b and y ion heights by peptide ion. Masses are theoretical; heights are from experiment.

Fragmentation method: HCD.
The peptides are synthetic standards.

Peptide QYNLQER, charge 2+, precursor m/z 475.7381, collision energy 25
mz:432.22 ab:1000 (y3)
mz:659.35 ab:860 (y5)
mz:304.16 ab:520 (y2)
mz:545.30 ab:470 (y4)
mz:175.12 ab:210 (y1)
mz:822.41 ab:140 (y6)
mz:292.13 ab:130 (b2)
mz:330.18 ab:120 (y5++)
mz:406.17 ab:40 (b3)
mz:273.16 ab:30 (y4++)
mz:411.71 ab:20 (y6++)
mz:519.26 ab:20 (b4)

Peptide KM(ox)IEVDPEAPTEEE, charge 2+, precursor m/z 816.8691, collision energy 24
mz:604.25 ab:1000 (y5)
mz:1029.49 ab:870 (b9)
mz:732.36 ab:450 (b6)
mz:901.38 ab:280 (y8)
mz:617.33 ab:200 (b5)
mz:675.28 ab:190 (y6)
mz:958.46 ab:190 (b8)
mz:277.10 ab:100 (y2)
mz:1016.41 ab:70 (y9)
mz:1356.64 ab:70 (b12)
mz:148.06 ab:60 (y1)
mz:678.82 ab:60 (b12++)
mz:1227.59 ab:60 (b11)
mz:406.15 ab:50 (y3)
mz:518.26 ab:50 (b4)
mz:515.25 ab:40 (b9++)
mz:389.22 ab:30 (b3)
mz:276.14 ab:20 (b2)
mz:479.73 ab:20 (b8++)
mz:507.19 ab:20 (y4)
mz:563.78 ab:10 (b10++)
mz:614.30 ab:10 (b11++)

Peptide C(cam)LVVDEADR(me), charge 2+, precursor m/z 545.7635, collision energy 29
mz:817.41 ab:1000 (y7)
mz:718.34 ab:870 (y6)
mz:274.12 ab:660 (b2)
mz:619.27 ab:470 (y5)
mz:373.19 ab:410 (b3)
mz:504.24 ab:160 (y4)
mz:189.13 ab:100 (y1)
mz:375.20 ab:70 (y3)
mz:930.49 ab:50 (y8)
mz:472.26 ab:20 (b4)
mz:304.16 ab:10 (y2)

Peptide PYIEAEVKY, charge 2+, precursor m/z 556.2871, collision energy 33
mz:182.08 ab:1000 (y1)
mz:261.12 ab:380 (b2)
mz:310.18 ab:230 (y2)
mz:851.45 ab:200 (y7)
mz:703.33 ab:160 (b6)
mz:738.37 ab:120 (y6)
mz:374.21 ab:110 (b3)
mz:1014.51 ab:110 (y8)
mz:503.25 ab:100 (b4)
mz:409.24 ab:90 (y3)
mz:609.32 ab:70 (y5)
mz:802.40 ab:60 (b7)
mz:574.29 ab:40 (b5)

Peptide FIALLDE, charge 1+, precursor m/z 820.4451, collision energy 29
mz:445.28 ab:1000 (b4)
mz:332.20 ab:910 (b3)
mz:558.36 ab:350 (b5)
mz:261.16 ab:230 (b2)
mz:560.29 ab:210 (y5)
mz:489.26 ab:190 (y4)
mz:673.39 ab:170 (b6)
mz:263.09 ab:150 (y2)
mz:376.17 ab:120 (y3)
mz:148.06 ab:20 (y1)

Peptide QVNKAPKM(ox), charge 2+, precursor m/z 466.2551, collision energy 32
mz:166.05 ab:1000 (y1)
mz:391.20 ab:930 (y3)
mz:462.24 ab:470 (y4)
mz:704.38 ab:460 (y6)
mz:294.15 ab:240 (y2)
mz:590.33 ab:150 (y5)
mz:228.13 ab:110 (b2)
mz:352.69 ab:90 (y6++)
mz:541.31 ab:70 (b5)
mz:803.44 ab:50 (y7)
mz:470.27 ab:40 (b4)
mz:342.18 ab:30 (b3)

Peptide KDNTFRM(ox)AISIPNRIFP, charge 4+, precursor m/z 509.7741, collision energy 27
mz:743.42 ab:1000 (y6)
mz:590.79 ab:960 (b10++)
mz:372.21 ab:650 (y6++)
mz:641.01 ab:630 (b16+++)
mz:116.07 ab:490 (y1)
mz:547.28 ab:270 (b9++)
mz:591.99 ab:260 (b15+++)
mz:647.33 ab:240 (b11++)
mz:554.29 ab:210 (b14+++)
mz:490.73 ab:130 (b8++)
mz:394.20 ab:100 (b10+++)
mz:646.37 ab:100 (y5)
mz:263.14 ab:80 (y2)
mz:887.48 ab:40 (b15++)
mz:943.54 ab:30 (y8)
mz:244.13 ab:20 (b2)
mz:839.96 ab:20 (y14++)
mz:1180.58 ab:20 (b10)

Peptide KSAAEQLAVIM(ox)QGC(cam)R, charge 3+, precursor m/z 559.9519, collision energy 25
mz:667.27 ab:1000 (y5)
mz:898.50 ab:900 (b9)
mz:780.35 ab:880 (y6)
mz:799.43 ab:850 (b8)
mz:520.23 ab:580 (y4)
mz:390.68 ab:520 (y6++)
mz:879.42 ab:450 (y7)
mz:728.39 ab:420 (b7)
mz:615.31 ab:410 (b6)
mz:392.17 ab:370 (y3)
mz:400.22 ab:320 (b8++)
mz:334.14 ab:200 (y5++)
mz:364.70 ab:200 (b7++)
mz:449.75 ab:170 (b9++)
mz:1011.58 ab:160 (b10)
mz:440.21 ab:150 (y7++)
mz:950.45 ab:150 (y8)
mz:308.16 ab:90 (b6++)
mz:506.30 ab:90 (b10++)
mz:335.15 ab:70 (y2)
mz:475.73 ab:70 (y8++)
mz:579.81 ab:70 (b11++)
mz:175.12 ab:60 (y1)
mz:487.25 ab:60 (b5)
mz:358.21 ab:40 (b4)
mz:672.35 ab:40 (b13++)
mz:1158.62 ab:40 (b11)
mz:532.27 ab:30 (y9++)
mz:643.84 ab:30 (b12++)
mz:1063.54 ab:10 (y9)

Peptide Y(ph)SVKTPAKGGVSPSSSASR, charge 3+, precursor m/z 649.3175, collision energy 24
mz:691.34 ab:1000 (y7)
mz:778.37 ab:750 (y8)
mz:628.31 ab:720 (b12++)
mz:644.34 ab:490 (y14++)
mz:584.79 ab:460 (b11++)
mz:694.86 ab:430 (y15++)
mz:827.37 ab:280 (b7)
mz:991.48 ab:250 (y11)
mz:758.91 ab:230 (y16++)
mz:389.69 ab:210 (y8++)
mz:346.17 ab:180 (y7++)
mz:659.28 ab:160 (b5)
mz:558.23 ab:140 (b4)
mz:560.29 ab:110 (y12++)
mz:506.75 ab:100 (b9++)
mz:934.46 ab:90 (y10)
mz:955.46 ab:90 (b8)
mz:430.14 ab:80 (b3)
mz:594.28 ab:80 (y6)
mz:877.44 ab:80 (y9)
mz:507.25 ab:70 (y5)
mz:478.24 ab:60 (b8++)
mz:535.26 ab:40 (b10++)
mz:331.07 ab:30 (b2)
mz:496.24 ab:30 (y11++)
mz:1168.58 ab:30 (b11)
mz:1255.61 ab:30 (b12)

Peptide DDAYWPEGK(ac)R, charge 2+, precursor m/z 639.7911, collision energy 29
mz:628.34 ab:1000 (y5)
mz:302.10 ab:410 (b3)
mz:814.42 ab:370 (y6)
mz:465.16 ab:130 (b4)
mz:231.06 ab:120 (b2)
mz:977.48 ab:80 (y7)
mz:651.24 ab:70 (b5)
mz:402.25 ab:60 (y3)
mz:407.71 ab:50 (y6++)
mz:531.29 ab:50 (y4)
mz:314.67 ab:40 (y5++)
mz:175.12 ab:30 (y1)
mz:1048.52 ab:20 (y8)

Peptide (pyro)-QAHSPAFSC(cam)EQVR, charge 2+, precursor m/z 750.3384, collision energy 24
mz:1093.51 ab:1000 (y9)
mz:407.17 ab:940 (b4)
mz:320.14 ab:350 (b3)
mz:778.35 ab:240 (y6)
mz:1180.54 ab:220 (y10)
mz:659.30 ab:160 (y11++)
mz:925.42 ab:150 (y7)
mz:575.26 ab:140 (b6)
mz:722.33 ab:120 (b7)
mz:590.77 ab:80 (y10++)
mz:691.32 ab:70 (y5)
mz:547.26 ab:60 (y9++)
mz:175.12 ab:50 (y1)
mz:996.46 ab:50 (y8)
mz:1325.56 ab:40 (b12)
mz:402.25 ab:30 (y3)
mz:809.36 ab:30 (b8)
mz:1098.43 ab:20 (b10)
mz:1226.49 ab:20 (b11)